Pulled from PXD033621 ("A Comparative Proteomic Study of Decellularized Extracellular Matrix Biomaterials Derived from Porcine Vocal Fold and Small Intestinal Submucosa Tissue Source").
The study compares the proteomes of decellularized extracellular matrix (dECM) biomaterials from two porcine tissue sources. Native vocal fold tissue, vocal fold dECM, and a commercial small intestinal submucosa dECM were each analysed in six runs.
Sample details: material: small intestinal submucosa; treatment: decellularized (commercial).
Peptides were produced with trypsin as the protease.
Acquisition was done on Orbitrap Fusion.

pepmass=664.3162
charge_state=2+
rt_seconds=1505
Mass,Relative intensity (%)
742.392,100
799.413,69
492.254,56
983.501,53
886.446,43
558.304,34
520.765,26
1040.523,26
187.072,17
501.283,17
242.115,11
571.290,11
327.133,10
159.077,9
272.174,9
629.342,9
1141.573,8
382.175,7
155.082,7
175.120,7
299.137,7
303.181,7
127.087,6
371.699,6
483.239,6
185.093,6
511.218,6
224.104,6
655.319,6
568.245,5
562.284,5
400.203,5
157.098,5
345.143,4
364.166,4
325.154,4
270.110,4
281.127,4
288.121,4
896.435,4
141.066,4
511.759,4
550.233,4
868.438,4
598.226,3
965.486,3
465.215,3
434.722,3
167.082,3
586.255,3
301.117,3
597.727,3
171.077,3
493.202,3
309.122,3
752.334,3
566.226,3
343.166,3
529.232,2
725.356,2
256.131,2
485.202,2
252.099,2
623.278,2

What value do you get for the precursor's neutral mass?
Computed: 1326.618 Da. Method: (m/z − 1.00728) × 2.

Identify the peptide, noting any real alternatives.
- GETGPSGP[Oxidation]AGPTGAR (prob. 0.90)

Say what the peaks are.
127.087 [internal GP-CO] | 155.082 [internal GP] | 157.098 [internal PS-CO] | 159.077 [a2] | 167.082 [internal PS-H2O] | 171.077 [internal GP[Oxidation]] | 175.120 [y1] | 185.093 [internal PS] | 187.072 [b2] | 224.104 [internal GPS-H2O] | 242.115 [internal GPS] | 256.131 [internal TGP] | 270.110 [b3-H2O] | 288.121 [b3] | 299.137 [internal GPSG] | 303.181 [y3] | 327.133 [b4-H2O] | 343.166 [internal TGPS] | 345.143 [b4] | 371.699 [y8^2+] | 434.722 [y10-H2O^2+] | 492.254 [y11^2+] | 501.283 [y5] | 511.218 [b6-H2O] | 511.759 [y12-H2O^2+] | 520.765 [y12^2+] | 529.232 [b6] | 558.304 [y6] | 562.284 [y13-H2O^2+] | 568.245 [b7-H2O] | 571.290 [y13^2+] | 586.255 [b7] | 629.342 [y7] | 655.319 [parent-H2O^2+] | 742.392 [y8] | 752.334 [b9-H2O] | 799.413 [y9] | 868.438 [y10-H2O] | 886.446 [y10] | 965.486 [y11-H2O] | 983.501 [y11] | 1040.523 [y12] | 1141.573 [y13]

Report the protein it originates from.
Collagen type I alpha 1 chain (COL1A1, A0A8D2C974), residues 784 to 798 (shared; other genes: 2).

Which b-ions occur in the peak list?
b2, b3, b4, b6 and b7.

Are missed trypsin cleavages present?
None were missed.

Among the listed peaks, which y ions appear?
y1, y3, y5, y6, y7, y8, y9, y10, y11, y12 and y13.